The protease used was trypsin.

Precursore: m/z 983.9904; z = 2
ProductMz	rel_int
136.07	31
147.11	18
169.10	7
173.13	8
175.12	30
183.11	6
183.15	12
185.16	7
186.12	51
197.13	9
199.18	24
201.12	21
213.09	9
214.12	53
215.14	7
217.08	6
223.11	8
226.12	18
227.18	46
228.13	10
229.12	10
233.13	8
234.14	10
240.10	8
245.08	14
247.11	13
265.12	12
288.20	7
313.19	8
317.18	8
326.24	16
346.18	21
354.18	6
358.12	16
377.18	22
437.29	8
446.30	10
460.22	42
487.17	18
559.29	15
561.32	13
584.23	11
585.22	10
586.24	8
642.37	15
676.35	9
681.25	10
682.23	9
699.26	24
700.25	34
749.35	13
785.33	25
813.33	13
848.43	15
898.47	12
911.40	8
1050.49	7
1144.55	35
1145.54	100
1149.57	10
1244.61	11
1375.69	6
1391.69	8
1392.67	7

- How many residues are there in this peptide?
  17 residues in total.

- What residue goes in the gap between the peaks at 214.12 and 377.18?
  That is a gap of 163.06, so it matches tyrosine (Y) (residue mass 163.06).

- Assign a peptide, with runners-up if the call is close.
  #1 NVYTVFVPQQDDDIVSK 99%

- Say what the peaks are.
  147.11: y1+, 186.12: a2+, 214.12: b2+, 234.14: y2+, 354.18: int(PQQ), 377.18: b3+, 446.30: y4+, 460.22: y8++, 584.23: int(PQQDD), 676.35: y6+, 699.26: int(PQQDDD), 1144.55: y10+

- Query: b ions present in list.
  b2 and b3.

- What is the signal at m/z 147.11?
  Ion: y1+. m/z: 147.11. Corresponds to the last residue (K), charge 1+.